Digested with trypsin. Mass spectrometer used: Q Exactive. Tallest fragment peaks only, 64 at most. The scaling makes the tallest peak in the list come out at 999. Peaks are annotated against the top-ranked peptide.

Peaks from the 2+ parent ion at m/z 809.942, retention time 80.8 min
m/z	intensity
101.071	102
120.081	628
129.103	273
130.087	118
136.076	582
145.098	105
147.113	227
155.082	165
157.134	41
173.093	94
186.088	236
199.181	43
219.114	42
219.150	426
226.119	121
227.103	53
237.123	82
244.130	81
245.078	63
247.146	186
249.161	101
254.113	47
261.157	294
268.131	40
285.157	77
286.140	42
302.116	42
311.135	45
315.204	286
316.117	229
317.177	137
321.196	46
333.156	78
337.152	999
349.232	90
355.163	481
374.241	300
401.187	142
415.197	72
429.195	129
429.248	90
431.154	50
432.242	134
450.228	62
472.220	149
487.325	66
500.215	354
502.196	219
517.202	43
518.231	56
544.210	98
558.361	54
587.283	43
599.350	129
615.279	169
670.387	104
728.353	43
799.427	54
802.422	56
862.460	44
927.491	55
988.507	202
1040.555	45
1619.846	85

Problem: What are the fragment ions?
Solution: 101.071 [imm Q], 120.081 [imm F], 129.103 [y1-H2O], 130.087 [y1-NH3], 147.113 [y1], 219.150 [a2], 247.146 [b2], 285.157 [internal-VGQ], 315.204 [y3], 333.156 [internal-GQF], 415.197 [b4-NH3], 429.248 [y4], 599.350 [y6], 670.387 [y7], 799.427 [y8], 802.422 [b7-H2O], 927.491 [y9], 1040.555 [y10]

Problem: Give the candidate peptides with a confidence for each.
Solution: FVGQFLQEAGLNPAK
Assignment confidence: high

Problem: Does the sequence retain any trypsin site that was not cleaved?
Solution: No, none.

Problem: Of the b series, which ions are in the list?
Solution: b2.

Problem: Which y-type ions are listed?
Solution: y1, y3, y4, y6, y7, y8, y9 and y10.

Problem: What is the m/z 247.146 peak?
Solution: The signal at m/z 247.146 is annotated b2: the first 2 residues (FV), charge 1+.